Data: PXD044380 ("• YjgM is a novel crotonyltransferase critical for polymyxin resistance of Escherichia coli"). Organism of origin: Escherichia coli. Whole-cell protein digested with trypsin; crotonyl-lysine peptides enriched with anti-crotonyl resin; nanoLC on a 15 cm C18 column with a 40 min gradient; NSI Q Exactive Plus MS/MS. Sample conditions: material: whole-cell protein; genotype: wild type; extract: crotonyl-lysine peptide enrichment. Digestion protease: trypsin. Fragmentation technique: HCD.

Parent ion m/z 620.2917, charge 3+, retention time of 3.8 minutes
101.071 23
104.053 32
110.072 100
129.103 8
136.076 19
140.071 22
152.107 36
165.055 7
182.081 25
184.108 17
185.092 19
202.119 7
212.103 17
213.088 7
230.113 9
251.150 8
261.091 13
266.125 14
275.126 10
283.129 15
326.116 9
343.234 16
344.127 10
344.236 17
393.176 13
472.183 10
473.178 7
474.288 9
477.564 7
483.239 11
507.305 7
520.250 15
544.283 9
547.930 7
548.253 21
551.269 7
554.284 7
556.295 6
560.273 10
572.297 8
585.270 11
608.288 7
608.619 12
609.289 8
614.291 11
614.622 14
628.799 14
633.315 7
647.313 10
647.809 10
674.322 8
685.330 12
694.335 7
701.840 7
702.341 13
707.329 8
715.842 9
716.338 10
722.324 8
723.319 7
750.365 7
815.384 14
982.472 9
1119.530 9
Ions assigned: 182.08 -> y1 +Y; 283.13 -> y2 +T; 548.25 -> y4 +HQ; 982.47 -> y7 +TK(+68.03)H; 1119.53 -> y8 +H; 560.27 -> y8^2; 628.80 -> y9^2 +H; 815.38 -> y12^2 +MEI; 230.11 -> b2 +QT; 393.18 -> y3-H2O; 551.27 -> y8-H2O^2; 212.10 -> b2-H2O; 213.09 -> b2-NH3; 344.13 -> b3-NH3; 472.18 -> b4-H2O; 585.27 -> b5-H2O; 722.32 -> b6-H2O; 723.32 -> b6-NH3; 647.31 -> b10-H2O^2; 647.81 -> b10-NH3^2; 715.84 -> b11-H2O^2; 716.34 -> b11-NH3^2; 101.07 -> a1; 202.12 -> a2; 614.29 -> p-H2O^3; 614.62 -> p-NH3^3; 251.15 -> int IH; 261.09 -> int ME; 266.13 -> int HQ; 275.13 -> int HH; 572.30 -> int HHTK(+68.03); 104.05 -> immonium M; 110.07 -> immonium H; 136.08 -> immonium Y
First choice: QTMEIHHTK(+68.03)HHQTY
Posterior probability: 90%
Lower-ranked matches: none
Mods: crotonylation on K9 | Chemical formula: C81H119N25O24S | Error: -2.6 ppm | Matched intensity: 61% | Protein match: Superoxide dismutase [Mn] (sodA, P66828) | Residues: 22-35 | Precursor neutral mass: 1857.853 Da | Order not fixed by the main ion series: Q1-T2, M3-I5, T8-H10, H11-Q12